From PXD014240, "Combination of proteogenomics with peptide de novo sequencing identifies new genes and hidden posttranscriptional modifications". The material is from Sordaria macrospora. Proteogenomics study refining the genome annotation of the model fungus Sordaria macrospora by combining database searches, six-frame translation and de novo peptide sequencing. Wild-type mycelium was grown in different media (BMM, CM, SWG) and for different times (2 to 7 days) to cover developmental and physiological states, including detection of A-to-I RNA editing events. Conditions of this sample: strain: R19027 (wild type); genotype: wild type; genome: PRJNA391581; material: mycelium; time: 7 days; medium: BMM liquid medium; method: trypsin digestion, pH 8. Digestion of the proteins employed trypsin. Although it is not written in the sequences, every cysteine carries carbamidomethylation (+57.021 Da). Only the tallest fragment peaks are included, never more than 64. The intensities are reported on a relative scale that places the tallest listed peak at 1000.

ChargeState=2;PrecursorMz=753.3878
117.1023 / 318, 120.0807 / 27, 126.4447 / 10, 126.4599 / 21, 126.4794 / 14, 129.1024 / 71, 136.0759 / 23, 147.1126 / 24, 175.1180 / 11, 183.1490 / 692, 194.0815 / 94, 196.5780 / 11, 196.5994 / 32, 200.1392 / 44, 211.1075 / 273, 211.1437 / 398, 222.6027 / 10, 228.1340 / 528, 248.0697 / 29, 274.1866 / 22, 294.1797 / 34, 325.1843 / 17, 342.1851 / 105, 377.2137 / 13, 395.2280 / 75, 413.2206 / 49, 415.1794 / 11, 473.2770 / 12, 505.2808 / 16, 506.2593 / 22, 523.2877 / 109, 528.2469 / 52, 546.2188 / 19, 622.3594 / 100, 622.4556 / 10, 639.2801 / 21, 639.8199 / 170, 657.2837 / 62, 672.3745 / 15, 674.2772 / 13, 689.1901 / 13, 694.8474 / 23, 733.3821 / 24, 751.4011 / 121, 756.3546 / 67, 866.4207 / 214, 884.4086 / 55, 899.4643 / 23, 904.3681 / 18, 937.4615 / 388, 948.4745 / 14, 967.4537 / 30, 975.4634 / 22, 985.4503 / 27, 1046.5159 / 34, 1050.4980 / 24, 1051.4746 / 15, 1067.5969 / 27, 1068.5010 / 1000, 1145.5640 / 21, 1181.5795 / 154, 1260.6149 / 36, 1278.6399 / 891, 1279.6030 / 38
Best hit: VQPIMADEVQTFK 0.99
Modifications: none | Chemical formula: C67H108N16O21S | Monoisotopic mass: 1504.7596 Da | Precursor error: +1.0 ppm | Explained intensity: 84% | Bonds covered: 11 of 12 | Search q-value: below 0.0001 | Species: Sordaria macrospora
Labelled peaks: 120.0807 [F immonium] | 129.1024 [y1-H2O] | 147.1126 [y1] | 183.1490 [internal-PI-CO] | 200.1392 [a2] | 211.1075 [b2-NH3] | 211.1437 [internal-PI] | 228.1340 [b2] | 294.1797 [y2] | 325.1843 [b3] | 342.1851 [internal-PIM] | 377.2137 [y3-H2O] | 395.2280 [y3] | 413.2206 [internal-PIMA] | 415.1794 [internal-ADEV] | 505.2808 [y4-H2O] | 506.2593 [y4-NH3] | 523.2877 [y4] | 528.2469 [internal-PIMAD] | 622.3594 [y5] | 639.8199 [y11²⁺] | 694.8474 [y12-H2O²⁺] | 733.3821 [y6-H2O] | 751.4011 [y6] | 866.4207 [y7] | 884.4086 [b8] | 937.4615 [y8] | 1050.4980 [y9-H2O] | 1051.4746 [y9-NH3] | 1068.5010 [y9] | 1181.5795 [y10] | 1260.6149 [y11-H2O] | 1278.6399 [y11]